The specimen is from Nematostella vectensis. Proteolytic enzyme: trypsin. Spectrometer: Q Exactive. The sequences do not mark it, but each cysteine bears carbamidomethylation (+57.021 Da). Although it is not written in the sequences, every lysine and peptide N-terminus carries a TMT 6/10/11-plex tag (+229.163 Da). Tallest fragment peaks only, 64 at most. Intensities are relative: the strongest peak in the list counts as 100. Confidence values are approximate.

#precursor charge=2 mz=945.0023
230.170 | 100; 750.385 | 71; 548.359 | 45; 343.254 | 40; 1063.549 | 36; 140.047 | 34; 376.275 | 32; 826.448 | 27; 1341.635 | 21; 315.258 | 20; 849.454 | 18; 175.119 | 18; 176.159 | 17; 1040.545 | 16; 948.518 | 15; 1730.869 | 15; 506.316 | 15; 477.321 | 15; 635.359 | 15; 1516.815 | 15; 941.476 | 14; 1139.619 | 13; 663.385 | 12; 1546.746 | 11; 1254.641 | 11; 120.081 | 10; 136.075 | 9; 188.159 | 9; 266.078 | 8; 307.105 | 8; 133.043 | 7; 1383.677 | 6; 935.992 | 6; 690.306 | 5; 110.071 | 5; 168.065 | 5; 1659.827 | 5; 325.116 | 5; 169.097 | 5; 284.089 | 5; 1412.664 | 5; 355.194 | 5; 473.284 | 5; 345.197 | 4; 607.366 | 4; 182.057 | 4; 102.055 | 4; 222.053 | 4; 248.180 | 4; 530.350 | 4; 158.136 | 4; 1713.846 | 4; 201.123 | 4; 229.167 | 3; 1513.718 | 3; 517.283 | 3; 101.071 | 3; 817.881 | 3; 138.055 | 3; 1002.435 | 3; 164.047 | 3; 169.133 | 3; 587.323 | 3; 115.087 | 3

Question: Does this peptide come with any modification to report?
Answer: No, nothing to report.

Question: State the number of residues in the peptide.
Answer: Residues: 12.

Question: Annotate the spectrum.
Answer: y1 +K (376.275) | y2 +T (477.321) | y3 +A (548.359) | y4 +D (663.385) | y5 +Y (826.448) | y6 +D (941.476) | y7 +V (1040.545) | y8 +V (1139.619) | y9 +D (1254.641) | y10 +E (1383.677) | y11 +Y (1546.746) | b1 +L (343.254) | b2 +Y (506.316) | b3 +E (635.359) | b4 +D (750.385) | b5 +V (849.454) | b6 +V (948.518) | b7 +D (1063.549) | b9 +YD (1341.635) | b10 +A (1412.664) | b11 +T (1513.718) | y3-H2O (530.350) | a1 (315.258) | a3 (607.366) | p-H2O²⁺ (935.992) | Imm-E (102.055) | Imm-Y (136.075) | cleaved tag (230.170)

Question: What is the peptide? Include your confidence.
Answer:
* LYEDVVDYDATK | confident

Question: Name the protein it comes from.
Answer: AAA+ ATPase domain-containing protein (NEMVEDRAFT_v1g245829, A7SK91), residues 2605 to 2616.

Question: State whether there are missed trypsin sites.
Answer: Missed cleavages: none.

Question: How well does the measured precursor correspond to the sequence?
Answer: The deviation from the calculated m/z of 945.0009 is +1.5 ppm.